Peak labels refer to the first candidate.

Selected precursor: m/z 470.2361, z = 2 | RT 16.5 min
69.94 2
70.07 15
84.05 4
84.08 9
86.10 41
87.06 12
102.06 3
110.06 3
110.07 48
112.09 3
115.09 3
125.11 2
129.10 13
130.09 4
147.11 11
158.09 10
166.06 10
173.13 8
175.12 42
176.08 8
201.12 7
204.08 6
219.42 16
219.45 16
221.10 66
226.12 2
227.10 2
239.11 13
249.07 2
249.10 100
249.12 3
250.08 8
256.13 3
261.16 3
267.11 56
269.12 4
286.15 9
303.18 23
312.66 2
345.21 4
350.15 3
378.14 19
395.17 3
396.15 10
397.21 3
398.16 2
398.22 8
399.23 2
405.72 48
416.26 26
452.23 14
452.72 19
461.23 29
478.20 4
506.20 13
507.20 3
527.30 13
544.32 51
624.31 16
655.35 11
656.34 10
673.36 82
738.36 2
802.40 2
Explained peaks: b2-18 (249.10), y5 (673.36), b2 (267.11), y4 (544.32), immonium H (110.07), y6^2 (405.72), y1 (175.12), immonium L/I (86.10), p-18^2 (461.23), y3 (416.26), y2 (303.18), b3-18 (378.14), b4-18 (506.20), y4-17 (527.30), a2 (239.11), y5-18 (655.35), b3 (396.15), y5-17 (656.34), y1-17 (158.09), y2-17 (286.15), immonium E-18 (84.05), immonium R-17 (112.09), a1 (102.06), y6-17^2 (397.21), internal HEQ (395.17)
Suggested sequence: EHEQIQR
Chance of being right: 99%
Also possible: none found
Elemental formula: C38H62N14O14 | Calculated monoisotopic mass: 938.4570 Da | Mass error: +0.7 ppm | Matched intensity: 68% | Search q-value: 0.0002 | Protein: Muscle-specific protein 300 kDa (Msp300, M9MRD1) | Location: 11549-11555 | Protein's organism: Drosophila melanogaster | Precursor neutral mass: 938.458 Da | Residues whose order the peaks leave open: none

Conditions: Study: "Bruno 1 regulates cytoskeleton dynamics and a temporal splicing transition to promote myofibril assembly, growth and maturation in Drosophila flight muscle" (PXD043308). Sample organism: Drosophila melanogaster. The study examines how the CELF family RNA-binding protein Bruno 1 (Bru1) controls myofibril assembly, growth and maturation and a developmental splicing transition in Drosophila indirect flight muscle. Whole-proteome label-free mass spectrometry compared control (w1118) and bru1 mutant (bru1M2) flight muscle at 72 h after puparium formation and in 1-day adults, with 4 biological replicates per genotype, alongside mRNA-Seq. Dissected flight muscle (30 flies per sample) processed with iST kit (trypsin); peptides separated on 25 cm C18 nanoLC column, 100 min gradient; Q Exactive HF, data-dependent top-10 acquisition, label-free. Sample details: material: flight muscle. Protease: trypsin. Which instrument and fragmentation? Q Exactive HF and HCD.